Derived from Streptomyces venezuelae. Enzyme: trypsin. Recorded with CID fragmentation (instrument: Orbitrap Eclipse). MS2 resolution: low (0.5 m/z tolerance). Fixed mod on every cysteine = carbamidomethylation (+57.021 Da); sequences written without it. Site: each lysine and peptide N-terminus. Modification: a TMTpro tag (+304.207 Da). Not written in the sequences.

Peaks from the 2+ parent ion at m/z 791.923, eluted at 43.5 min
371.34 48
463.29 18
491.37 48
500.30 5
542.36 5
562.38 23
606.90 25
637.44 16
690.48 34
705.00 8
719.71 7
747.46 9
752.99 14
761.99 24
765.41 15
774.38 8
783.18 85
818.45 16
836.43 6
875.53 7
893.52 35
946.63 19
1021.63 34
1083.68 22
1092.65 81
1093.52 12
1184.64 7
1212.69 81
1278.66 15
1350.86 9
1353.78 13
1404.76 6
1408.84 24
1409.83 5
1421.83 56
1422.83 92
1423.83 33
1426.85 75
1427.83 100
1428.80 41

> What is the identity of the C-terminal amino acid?
Arginine [R].

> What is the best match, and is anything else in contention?
WAQGAGAHEPVR
Assignment confidence: 99%
Other contenders: n/a

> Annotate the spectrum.
y3 at 371.34 | y4 at 500.30 | y5 at 637.44 | y7 at 765.41 | y8 at 836.43 | y9 at 893.52 | y10 at 1021.63 | y11 at 1092.65 | b1 at 491.37 | b2 at 562.38 | b3 at 690.48 | b4 at 747.46 | b5 at 818.45 | b7 at 946.63 | b8 at 1083.68 | b8^2 at 542.36 | b9 at 1212.69 | b9^2 at 606.90 | b11 at 1408.84 | b11^2 at 705.00 | a1 at 463.29 | a9 at 1184.64 | precursor-H2O^2 at 783.18 | y11 M+1 at 1093.52 | b11 M+1 at 1409.83

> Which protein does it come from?
Type VI secretion protein (DEJ46_18485, A0A5P2AS55), residues 311 to 322.

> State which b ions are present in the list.
b1, b2, b3, b4, b5, b7, b8, b9 and b11.

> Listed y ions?
y3, y4, y5, y7, y8, y9, y10 and y11.

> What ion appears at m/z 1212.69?
m/z: 1212.69 | Ion: b9 | Description: the first 9 residues (WAQGAGAHE), charge 1+